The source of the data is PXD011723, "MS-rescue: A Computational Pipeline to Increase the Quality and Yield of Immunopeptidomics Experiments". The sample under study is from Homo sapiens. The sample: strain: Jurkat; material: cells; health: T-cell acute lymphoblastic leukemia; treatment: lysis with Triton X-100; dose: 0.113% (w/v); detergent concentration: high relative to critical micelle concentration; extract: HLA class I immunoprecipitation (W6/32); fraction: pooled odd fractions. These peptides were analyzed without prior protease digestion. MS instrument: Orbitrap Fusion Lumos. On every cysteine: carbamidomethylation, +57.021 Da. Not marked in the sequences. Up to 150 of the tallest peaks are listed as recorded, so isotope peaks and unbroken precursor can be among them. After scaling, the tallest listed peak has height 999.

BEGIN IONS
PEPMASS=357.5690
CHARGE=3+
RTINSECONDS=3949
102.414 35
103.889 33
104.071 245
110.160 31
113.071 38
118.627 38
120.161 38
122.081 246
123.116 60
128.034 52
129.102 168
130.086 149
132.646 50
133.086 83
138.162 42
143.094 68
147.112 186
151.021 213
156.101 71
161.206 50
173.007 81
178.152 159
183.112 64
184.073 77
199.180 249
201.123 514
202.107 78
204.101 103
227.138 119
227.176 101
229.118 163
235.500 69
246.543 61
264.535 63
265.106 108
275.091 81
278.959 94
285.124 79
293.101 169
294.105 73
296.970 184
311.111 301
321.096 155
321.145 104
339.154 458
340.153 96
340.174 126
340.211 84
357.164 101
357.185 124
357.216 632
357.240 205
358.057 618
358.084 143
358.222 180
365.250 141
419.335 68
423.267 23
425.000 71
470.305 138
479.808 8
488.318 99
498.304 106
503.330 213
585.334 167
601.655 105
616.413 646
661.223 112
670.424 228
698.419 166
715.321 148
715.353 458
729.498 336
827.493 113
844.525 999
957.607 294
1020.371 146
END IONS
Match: LLDIIRSLK, probability 0.99
Elemental formula: C49H91N13O13; Calculated mass: 1069.6859 Da; Precursor mass error: -0.7 ppm; Bonds covered: 6 of 8; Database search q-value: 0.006; Source protein: Acyl-CoA 6-desaturase (FADS2, O95864); Location: 423-431
Interpreted peaks: 129.102 -> y1-H2O; 130.086 -> y1-NH3; 147.112 -> y1; 199.180 -> a2; 227.176 -> b2; 365.250 -> y6++; 470.305 -> y8-H2O++; 498.304 -> internal DIIR; 503.330 -> y4; 616.413 -> y5; 729.498 -> y6; 827.493 -> y7-NH3; 844.525 -> y7; 957.607 -> y8